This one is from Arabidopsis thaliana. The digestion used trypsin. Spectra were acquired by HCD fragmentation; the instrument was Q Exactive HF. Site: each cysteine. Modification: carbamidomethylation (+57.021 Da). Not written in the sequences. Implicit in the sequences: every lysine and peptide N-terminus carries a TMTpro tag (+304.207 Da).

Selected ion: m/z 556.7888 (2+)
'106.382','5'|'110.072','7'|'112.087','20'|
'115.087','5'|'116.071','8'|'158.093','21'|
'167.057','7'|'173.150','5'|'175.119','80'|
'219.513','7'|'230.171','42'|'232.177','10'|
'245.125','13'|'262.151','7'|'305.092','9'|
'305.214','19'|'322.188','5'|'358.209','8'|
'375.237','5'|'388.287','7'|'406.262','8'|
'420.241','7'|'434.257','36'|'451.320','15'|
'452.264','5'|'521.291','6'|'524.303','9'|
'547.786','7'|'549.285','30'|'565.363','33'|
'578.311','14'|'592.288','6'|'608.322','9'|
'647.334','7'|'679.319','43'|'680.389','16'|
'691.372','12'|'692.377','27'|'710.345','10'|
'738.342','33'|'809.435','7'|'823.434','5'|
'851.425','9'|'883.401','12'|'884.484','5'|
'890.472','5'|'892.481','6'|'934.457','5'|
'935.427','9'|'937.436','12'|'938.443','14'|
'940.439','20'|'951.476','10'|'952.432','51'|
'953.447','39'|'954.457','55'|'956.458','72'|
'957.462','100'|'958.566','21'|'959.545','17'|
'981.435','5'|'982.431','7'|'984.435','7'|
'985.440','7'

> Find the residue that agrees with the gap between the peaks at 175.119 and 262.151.
The residue mass of serine (S) is 87.032, which matches the gap of 87.032.

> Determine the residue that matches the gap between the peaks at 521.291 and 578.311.
For a gap of 57.020, the match is glycine (G), with residue mass 57.021.

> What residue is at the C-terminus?
R, that is, arginine.

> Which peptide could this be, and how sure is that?
ESGCLSR, 0.99

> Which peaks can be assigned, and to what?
{"y1": 175.119, "y2": 262.151, "y3": 375.237, "y5": 592.288, "y6": 679.319, "b1": 434.257, "b2": 521.291, "b3": 578.311, "b4": 738.342, "b5": 851.425, "y1-NH3": 158.093, "y2-NH3": 245.125, "y3-NH3": 358.209, "a1": 406.262, "a4": 710.345, "a5": 823.434, "precursor-H2O^2": 547.786, "SGC internal": 305.092, "imm(R-NH3)": 112.087, "cleaved tag": 305.214}